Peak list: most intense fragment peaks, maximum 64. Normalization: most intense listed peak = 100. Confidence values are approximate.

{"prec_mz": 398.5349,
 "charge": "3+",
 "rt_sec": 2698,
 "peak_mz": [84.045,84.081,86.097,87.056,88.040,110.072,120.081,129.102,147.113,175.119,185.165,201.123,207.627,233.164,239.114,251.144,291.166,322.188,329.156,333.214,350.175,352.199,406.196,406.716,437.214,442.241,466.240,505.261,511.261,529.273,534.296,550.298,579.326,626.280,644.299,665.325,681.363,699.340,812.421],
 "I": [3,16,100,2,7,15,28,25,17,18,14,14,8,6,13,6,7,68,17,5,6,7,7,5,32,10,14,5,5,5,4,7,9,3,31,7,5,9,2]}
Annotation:
175.119 y1
322.188 y2
437.214 y3
550.298 y4
665.325 y5
329.156 b3
442.241 b4
529.273 b5
644.299 b6
511.261 b5-H2O
201.123 internal LS
86.097 immonium L/I
88.040 immonium D
120.081 immonium F
Candidate: GRDLSDLDFR
Confidence: very strong
Mods: none | Chemical formula: C50H80N16O18 | Monoisotopic mass: 1192.5836 Da | Share of listed intensity explained: 62% | Bonds covered: 7 of 9 | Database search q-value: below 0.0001 | Protein: RNA binding motif protein 6 (Rbm6, S4R1W5) | Location: 197-206

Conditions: Species of origin: Mus musculus. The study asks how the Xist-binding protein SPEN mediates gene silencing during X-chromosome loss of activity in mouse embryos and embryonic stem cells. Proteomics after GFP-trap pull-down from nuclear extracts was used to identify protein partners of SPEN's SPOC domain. Conditions of this sample: material: nuclear extract; extract: GFP-trap immunoprecipitate. For digestion, trypsin was used. MS2 spectra: HCD, acquired on Q Exactive HF-X.